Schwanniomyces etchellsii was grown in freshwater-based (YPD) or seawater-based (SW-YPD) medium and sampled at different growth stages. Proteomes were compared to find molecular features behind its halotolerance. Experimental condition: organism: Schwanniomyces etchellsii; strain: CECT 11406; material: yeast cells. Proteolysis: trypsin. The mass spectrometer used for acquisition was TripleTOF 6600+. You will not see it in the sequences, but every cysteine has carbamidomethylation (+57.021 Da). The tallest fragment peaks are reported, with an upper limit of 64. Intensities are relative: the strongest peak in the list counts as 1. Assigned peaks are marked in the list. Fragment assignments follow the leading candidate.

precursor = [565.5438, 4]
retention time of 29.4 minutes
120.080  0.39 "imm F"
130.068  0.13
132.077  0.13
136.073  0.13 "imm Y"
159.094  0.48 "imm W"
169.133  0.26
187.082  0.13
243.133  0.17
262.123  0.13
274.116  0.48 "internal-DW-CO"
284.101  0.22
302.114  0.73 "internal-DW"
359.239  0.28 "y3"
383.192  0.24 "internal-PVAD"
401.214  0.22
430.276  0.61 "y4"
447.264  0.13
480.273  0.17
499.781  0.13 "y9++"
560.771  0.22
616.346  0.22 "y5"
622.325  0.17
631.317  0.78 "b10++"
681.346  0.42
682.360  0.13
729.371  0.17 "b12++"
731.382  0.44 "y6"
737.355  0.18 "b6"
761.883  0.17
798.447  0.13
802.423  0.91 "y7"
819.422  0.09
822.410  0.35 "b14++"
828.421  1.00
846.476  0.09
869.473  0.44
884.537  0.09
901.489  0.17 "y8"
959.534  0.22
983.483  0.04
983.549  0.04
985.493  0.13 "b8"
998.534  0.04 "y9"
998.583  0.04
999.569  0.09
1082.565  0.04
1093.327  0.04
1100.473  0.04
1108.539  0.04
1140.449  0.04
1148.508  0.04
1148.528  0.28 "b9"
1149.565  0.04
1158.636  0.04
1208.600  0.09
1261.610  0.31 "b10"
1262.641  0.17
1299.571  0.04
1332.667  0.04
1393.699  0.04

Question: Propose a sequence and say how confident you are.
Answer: HLDENKFTYIPVADWAALR
Reliability: 99%
Could also be: nothing close

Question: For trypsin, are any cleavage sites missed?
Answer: n = 1; after K6.

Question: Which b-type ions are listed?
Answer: b6, b8, b9, b10, b12 and b14.